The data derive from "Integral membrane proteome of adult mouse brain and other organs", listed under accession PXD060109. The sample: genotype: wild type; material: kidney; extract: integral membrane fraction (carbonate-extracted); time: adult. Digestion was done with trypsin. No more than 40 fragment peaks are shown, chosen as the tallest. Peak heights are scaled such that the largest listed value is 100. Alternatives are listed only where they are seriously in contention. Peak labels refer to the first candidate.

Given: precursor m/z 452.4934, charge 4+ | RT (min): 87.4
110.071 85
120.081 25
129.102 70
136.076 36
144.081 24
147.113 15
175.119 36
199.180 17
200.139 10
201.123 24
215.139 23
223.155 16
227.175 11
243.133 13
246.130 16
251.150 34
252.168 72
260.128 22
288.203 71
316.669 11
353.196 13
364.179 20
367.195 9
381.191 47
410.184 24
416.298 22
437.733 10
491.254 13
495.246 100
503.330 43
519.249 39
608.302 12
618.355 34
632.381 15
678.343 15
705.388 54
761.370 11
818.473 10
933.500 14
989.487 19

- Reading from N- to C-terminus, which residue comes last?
  R, arginine.

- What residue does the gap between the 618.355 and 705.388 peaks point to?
  Between the peaks lies a gap of 87.033, matching serine (S), for which the residue mass is 87.032.

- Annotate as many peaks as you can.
  m/z 175.119: y1 +R
m/z 288.203: y2 +I
m/z 416.298: y3 +K
m/z 503.330: y4 +S
m/z 252.168: y4²⁺
m/z 618.355: y5 +D
m/z 705.388: y6 +S
m/z 353.196: y6²⁺
m/z 818.473: y7 +I
m/z 933.500: y8 +D
m/z 251.150: b2 +HL
m/z 519.249: b4 +MH
m/z 260.128: b4²⁺
m/z 316.669: b5²⁺ +L
m/z 761.370: b6 +E
m/z 381.191: b6²⁺
m/z 437.733: b7²⁺ +L
m/z 989.487: b8 +D
m/z 495.246: b8²⁺
m/z 200.139: y3-NH3²⁺
m/z 364.179: b3-H2O
m/z 223.155: a2
m/z 491.254: a4
m/z 201.123: IS internal
m/z 215.139: LE-CO internal
m/z 243.133: LE internal
m/z 110.071: imm H

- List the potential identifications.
  HLMHLELDISDSKIR
Estimated confidence: firm, 99%

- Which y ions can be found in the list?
  y1, y2, y3, y4, y5, y6, y7 and y8.

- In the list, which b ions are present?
  b2, b4, b5, b6, b7 and b8.

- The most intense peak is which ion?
  The peak at m/z 495.246 comes from b8²⁺, that is, the first 8 residues (HLMHLELD), charge 2+.

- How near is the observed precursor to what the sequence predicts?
  Since the calculated m/z is 452.4937, the error works out to -0.7 ppm.